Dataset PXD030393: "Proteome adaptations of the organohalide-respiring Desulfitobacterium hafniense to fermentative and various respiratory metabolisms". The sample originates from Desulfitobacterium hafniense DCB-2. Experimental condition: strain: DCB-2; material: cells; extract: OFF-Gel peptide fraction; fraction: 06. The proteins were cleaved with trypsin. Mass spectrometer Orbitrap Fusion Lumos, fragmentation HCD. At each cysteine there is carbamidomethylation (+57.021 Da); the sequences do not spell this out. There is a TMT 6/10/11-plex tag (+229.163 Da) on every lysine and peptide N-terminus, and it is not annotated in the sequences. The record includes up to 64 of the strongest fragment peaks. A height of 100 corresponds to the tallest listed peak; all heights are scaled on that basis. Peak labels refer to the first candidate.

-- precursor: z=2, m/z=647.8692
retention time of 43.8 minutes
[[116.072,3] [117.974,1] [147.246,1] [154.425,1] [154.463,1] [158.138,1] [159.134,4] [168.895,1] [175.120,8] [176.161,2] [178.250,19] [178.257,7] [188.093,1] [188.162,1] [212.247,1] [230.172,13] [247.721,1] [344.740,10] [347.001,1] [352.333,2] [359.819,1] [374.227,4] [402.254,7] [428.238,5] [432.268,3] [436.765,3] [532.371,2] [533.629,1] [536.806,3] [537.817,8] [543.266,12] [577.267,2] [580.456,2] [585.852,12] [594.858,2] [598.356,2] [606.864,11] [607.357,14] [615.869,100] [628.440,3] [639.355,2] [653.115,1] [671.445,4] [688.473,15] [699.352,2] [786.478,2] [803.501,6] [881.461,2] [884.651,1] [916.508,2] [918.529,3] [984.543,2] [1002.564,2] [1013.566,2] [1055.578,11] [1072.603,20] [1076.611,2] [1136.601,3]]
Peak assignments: 175.120 = y(1) +R | 688.473 = y(4) +GVK | 344.740 = y(4)++ | 803.501 = y(5) +D | 402.254 = y(5)++ | 918.529 = y(6) +D | 671.445 = y(4)-NH3 | 786.478 = y(5)-NH3 | 428.238 = b(2)-CH4SO | 543.266 = b(3)-CH4SO | 699.352 = b(5)-CH4SO | 615.869 = parent-CH4SO++ | 639.355 = parent-NH3++ | 230.172 = cleaved tag
ID: M[Oxidation]DDGVKR
Est. probability: 99%
PTMs: oxidation on M1
Molecular formula: C48[13C]8H97N13[15N]2O17S
Monoisotopic mass: 1293.7117 Da
Precursor error: +9.4 ppm
Intensity explained: 52%
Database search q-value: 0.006
Observed mass: 1293.724 Da